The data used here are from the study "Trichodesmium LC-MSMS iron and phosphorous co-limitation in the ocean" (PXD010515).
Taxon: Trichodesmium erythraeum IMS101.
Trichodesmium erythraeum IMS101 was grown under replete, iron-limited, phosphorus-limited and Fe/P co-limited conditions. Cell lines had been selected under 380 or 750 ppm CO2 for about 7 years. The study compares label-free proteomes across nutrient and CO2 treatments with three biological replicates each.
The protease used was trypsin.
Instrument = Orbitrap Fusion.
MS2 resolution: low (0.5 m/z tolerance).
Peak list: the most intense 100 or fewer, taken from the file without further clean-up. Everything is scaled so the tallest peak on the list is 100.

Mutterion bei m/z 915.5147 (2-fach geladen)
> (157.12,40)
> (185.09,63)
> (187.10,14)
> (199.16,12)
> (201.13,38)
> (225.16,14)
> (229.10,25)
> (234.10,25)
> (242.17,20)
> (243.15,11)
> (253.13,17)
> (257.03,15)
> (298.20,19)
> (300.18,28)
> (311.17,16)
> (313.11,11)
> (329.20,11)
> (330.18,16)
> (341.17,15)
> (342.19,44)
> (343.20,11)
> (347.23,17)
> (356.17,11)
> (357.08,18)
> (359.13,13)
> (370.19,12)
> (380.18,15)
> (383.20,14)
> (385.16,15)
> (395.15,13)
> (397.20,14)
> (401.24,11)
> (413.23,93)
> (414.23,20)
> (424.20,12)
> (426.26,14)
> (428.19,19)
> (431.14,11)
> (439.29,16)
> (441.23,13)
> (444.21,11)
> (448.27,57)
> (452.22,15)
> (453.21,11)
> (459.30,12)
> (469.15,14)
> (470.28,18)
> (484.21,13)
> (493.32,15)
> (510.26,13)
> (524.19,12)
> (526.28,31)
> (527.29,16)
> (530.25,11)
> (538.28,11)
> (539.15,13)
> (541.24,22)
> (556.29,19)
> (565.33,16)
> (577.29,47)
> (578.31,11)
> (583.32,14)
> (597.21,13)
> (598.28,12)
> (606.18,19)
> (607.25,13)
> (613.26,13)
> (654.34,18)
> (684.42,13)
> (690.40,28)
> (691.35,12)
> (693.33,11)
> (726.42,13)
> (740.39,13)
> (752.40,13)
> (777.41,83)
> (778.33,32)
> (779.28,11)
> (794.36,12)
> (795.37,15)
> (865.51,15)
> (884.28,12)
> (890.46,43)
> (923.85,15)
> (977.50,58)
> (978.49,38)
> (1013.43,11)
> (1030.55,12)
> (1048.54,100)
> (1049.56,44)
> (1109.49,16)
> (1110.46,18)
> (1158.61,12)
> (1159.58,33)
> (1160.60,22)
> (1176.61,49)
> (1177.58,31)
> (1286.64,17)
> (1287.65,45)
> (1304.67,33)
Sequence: ALLDLQQASISLETLSK - 99%
Mods: none; Chemical formula: C80H140N20O28; Theoretical neutral mass: 1829.0146 Da; Explained intensity: 52%; Bond coverage: 14 of 16
Peak assignments: {"1048.54": "y10", "413.23": "b4", "777.41": "y7", "185.09": "b2", "977.50": "y9", "448.27": "y4", "1176.61": "y11", "577.29": "y5", "1287.65": "y12-NH3", "1049.56": "y10 iso1", "890.46": "y8", "157.12": "a2", "978.49": "y9 iso1", "1304.67": "y12", "778.33": "y7 iso1", "1177.58": "y11 iso1", "526.28": "b5", "690.40": "y6", "234.10": "y2", "414.23": "b4 iso1", "298.20": "b3", "654.34": "b6", "1286.64": "y12-H2O", "347.23": "y3", "330.18": "y3-NH3", "385.16": "a4", "395.15": "b4-H2O", "1158.61": "y11-H2O", "1030.55": "y10-H2O", "691.35": "y6 iso1", "578.31": "y5 iso1", "329.20": "y3-H2O"}